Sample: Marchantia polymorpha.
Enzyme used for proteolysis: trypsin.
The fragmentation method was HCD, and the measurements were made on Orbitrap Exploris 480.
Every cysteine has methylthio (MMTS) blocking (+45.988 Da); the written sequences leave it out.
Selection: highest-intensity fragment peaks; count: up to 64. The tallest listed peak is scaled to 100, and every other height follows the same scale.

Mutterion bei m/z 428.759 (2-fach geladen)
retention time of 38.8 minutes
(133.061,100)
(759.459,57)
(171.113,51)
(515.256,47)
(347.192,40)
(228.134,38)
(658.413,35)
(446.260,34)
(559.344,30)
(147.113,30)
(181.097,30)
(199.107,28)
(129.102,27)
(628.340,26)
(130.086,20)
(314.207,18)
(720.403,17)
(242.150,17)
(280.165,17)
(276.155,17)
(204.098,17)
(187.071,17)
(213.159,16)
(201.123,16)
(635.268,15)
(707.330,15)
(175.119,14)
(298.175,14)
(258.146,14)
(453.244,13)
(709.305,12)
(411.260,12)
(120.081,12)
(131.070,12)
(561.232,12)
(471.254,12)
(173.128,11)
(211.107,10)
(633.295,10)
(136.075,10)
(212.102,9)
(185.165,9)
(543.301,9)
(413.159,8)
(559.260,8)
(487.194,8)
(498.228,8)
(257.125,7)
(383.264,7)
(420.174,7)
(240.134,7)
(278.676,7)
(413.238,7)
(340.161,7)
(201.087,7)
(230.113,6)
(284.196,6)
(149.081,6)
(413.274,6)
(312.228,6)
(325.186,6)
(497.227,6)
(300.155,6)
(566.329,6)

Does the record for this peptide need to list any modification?
No, there is none to report.

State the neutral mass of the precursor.
In daltons, 855.503, from (m/z − 1.00728) × 2.

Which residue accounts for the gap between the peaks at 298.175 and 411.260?
It works out to 113.085, which fits leucine or isoleucine (L/I) (residue mass 113.084).

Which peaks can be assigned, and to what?
y1 +K (147.113), y2 +E (276.155), y3 +A (347.192), y4 +V (446.260), y5 +L (559.344), y6 +V (658.413), y7 +T (759.459), b2 +PT (199.107), b3 +V (298.175), b4 +L (411.260), y1-H2O (129.102), y1-NH3 (130.086), y2-H2O (258.146), b2-H2O (181.097), b3-H2O (280.165), a2 (171.113), a4 (383.264), int LVA (284.196), int VAE (300.155), int VLV (312.228), int TVL (314.207), int LVAE (413.238), int TVLV (413.274)

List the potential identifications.
- PTVLVAEK	high, 99%

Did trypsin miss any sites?
It has none.